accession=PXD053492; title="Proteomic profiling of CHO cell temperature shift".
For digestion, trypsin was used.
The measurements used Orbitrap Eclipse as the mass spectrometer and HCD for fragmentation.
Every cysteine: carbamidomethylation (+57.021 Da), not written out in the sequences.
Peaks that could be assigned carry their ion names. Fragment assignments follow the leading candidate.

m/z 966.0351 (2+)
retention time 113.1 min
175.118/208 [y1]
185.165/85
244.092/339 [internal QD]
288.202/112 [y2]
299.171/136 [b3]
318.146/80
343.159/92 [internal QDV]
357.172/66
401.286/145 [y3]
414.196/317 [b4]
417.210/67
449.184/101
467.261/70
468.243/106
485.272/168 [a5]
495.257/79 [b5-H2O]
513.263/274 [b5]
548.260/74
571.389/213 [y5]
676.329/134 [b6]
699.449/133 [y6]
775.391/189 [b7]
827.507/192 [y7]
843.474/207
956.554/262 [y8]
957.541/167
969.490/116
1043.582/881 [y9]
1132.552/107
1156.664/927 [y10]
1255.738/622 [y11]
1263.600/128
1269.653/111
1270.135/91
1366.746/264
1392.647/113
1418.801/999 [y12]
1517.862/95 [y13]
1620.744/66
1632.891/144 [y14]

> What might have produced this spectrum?
GIQDVYVLSEQQGLLLR (0.99)

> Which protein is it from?
Major vault protein (Mvp, A0A9J7JHQ7), residues 319 to 335 (other genes whose proteins hold it: 2).

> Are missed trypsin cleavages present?
There are none.